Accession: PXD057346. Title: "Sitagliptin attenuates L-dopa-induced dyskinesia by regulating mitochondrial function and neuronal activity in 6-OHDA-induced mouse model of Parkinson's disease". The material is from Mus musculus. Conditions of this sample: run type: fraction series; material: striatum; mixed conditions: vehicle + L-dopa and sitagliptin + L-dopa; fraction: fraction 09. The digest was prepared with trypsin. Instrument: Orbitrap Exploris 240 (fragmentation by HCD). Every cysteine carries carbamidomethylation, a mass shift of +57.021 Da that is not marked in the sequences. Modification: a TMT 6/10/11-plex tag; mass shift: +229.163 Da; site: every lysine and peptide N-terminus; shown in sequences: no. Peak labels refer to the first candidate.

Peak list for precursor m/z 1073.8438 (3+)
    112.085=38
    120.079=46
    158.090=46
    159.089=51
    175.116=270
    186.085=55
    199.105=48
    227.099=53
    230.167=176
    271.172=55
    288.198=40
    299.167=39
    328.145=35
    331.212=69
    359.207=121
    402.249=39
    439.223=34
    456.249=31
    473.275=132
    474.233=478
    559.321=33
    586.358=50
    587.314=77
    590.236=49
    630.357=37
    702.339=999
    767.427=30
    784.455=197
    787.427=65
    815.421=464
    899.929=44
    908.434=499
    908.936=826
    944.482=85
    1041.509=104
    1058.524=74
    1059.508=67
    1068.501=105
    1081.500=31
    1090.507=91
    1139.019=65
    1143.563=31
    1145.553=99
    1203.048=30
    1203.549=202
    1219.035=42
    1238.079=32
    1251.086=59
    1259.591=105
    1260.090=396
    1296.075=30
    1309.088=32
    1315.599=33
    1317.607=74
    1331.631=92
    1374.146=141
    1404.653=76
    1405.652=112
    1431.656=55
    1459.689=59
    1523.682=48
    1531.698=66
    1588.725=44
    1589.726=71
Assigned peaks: [(175.12, "y1 +R"), (288.20, "y2 +I"), (473.28, "y4 +GQ"), (586.36, "y5 +I"), (784.46, "y7 +PT"), (944.48, "y8 +C"), (1058.52, "y9 +N"), (1145.55, "y10 +S"), (1331.63, "y11 +W"), (1459.69, "y12 +Q"), (1588.73, "y13 +E"), (908.43, "y15++ +AR"), (1203.05, "y20++"), (1259.59, "y21++ +L"), (359.21, "b1 +E"), (474.23, "b2 +D"), (587.31, "b3 +I"), (702.34, "b4 +D"), (815.42, "b5 +L"), (1041.51, "b7 +PE"), (1404.65, "b10 +TFD"), (1081.50, "b16++"), (158.09, "y1-NH3"), (271.17, "y2-NH3"), (456.25, "y4-NH3"), (767.43, "y7-NH3"), (899.93, "y15-NH3++"), (1251.09, "y21-NH3++"), (331.21, "a1"), (559.32, "a3"), (787.43, "a5"), (186.09, "internal GQ"), (199.11, "internal PT"), (227.10, "internal PE"), (299.17, "internal IGQ"), (328.15, "internal PET"), (590.24, "internal PETFD"), (112.09, "Imm-R-NH3"), (120.08, "Imm-F"), (159.09, "Imm-W"), (230.17, "cleaved tag"), (908.94, "y15++ isotope"), (1405.65, "b10 isotope"), (1589.73, "y13 isotope")]
Leading candidate: EDIDLPETFDAREQWSNCPTIGQIR
Match probability: 0.99
Theoretical neutral mass: 3218.5505 Da
Precursor error: -12.7 ppm
Protein: Cathepsin B (Ctsb, P10605)
Location: 76-100
Organism: Mus musculus